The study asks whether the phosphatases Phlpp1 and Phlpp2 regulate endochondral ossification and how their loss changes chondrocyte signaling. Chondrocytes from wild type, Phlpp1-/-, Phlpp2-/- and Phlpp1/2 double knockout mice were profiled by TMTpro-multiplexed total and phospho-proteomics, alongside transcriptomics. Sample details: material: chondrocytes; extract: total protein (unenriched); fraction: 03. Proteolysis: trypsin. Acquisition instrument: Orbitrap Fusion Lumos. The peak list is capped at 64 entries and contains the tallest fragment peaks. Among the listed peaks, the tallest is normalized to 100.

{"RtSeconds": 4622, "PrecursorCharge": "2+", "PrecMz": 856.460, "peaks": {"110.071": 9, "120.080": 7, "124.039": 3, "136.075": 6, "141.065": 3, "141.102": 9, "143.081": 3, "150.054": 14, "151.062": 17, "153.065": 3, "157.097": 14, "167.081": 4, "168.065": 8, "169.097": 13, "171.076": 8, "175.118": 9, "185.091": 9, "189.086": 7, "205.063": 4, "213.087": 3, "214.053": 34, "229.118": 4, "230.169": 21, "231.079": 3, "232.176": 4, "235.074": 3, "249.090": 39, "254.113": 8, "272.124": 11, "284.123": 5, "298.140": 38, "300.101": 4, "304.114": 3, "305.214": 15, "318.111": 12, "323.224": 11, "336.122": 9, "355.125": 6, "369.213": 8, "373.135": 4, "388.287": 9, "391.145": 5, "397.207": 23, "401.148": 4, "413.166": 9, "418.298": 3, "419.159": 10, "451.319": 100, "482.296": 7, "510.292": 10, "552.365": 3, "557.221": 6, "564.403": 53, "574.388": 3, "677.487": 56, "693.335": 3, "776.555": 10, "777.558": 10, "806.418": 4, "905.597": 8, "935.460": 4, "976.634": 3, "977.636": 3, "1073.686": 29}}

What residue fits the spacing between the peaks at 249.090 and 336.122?
Taking the difference yields 87.032, in agreement with serine (S), residue mass 87.032.

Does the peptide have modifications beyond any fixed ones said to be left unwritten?
Yes. The peptide carries the following: oxidation on M2 and a TMTpro tag on K13.

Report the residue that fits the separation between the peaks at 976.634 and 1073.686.
Taking the difference yields 97.052, in agreement with proline (P), residue mass 97.053.

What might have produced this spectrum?
TM(ox)STSDPAEVLIK(tmtpro)
Certainty: firm, 99%

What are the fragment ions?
{"141.102": "internal PA-28", "169.097": "internal PA", "171.076": "internal ST-18", "185.091": "b2-64", "189.086": "internal ST", "213.087": "internal DP", "229.118": "internal EV", "231.079": "b2-18", "235.074": "internal M(ox)S", "249.090": "b2", "272.124": "b3-64", "284.123": "internal DPA", "298.140": "internal PAE", "304.114": "internal TSD", "305.214": "intact tag", "318.111": "b3-18", "336.122": "b3", "391.145": "internal STSD", "397.207": "internal PAEV", "413.166": "internal DPAE", "419.159": "b4-18", "451.319": "y1", "510.292": "internal PAEVL", "564.403": "y2", "677.487": "y3", "776.555": "y4", "905.597": "y5", "976.634": "y6", "977.636": "y6+i", "1073.686": "y7"}

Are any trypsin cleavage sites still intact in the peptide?
Zero missed sites.

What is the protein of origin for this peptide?
Protein LYRIC (Mtdh, Q80WJ7), residues 489 to 501.